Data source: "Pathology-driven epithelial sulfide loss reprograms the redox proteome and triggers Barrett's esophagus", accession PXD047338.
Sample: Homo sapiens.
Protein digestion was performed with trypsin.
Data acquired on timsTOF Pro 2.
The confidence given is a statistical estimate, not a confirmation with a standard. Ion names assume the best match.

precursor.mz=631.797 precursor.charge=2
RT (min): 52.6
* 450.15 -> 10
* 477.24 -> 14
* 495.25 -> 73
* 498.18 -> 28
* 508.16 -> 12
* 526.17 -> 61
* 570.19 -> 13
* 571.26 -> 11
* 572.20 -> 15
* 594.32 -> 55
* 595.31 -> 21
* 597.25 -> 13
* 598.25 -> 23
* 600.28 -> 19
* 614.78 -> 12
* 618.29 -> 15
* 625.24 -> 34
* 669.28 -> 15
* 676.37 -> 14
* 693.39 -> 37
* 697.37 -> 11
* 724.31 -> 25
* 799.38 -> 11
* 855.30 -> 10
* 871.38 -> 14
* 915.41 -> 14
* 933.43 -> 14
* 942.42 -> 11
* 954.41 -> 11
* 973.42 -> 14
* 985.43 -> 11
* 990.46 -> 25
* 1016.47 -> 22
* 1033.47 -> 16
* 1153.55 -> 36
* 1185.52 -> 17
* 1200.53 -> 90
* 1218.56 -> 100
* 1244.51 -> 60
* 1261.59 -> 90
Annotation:
y4: 495.25
y5 +V: 594.32
y6 +V: 693.39
y8 +SE(al): 933.43
b5: 570.19
b6 +V: 669.28
b8 +VF: 915.41
y4-H2O: 477.24
y6-NH3: 676.37
y9-H2O: 1016.47
Match: LDTSEVVFNSK and an aluminium ion in place of three protons (+23.958 Da), position not fixed by the fragments
Match probability: 90%
From protein: Galectin-7 (LGALS7, P47929)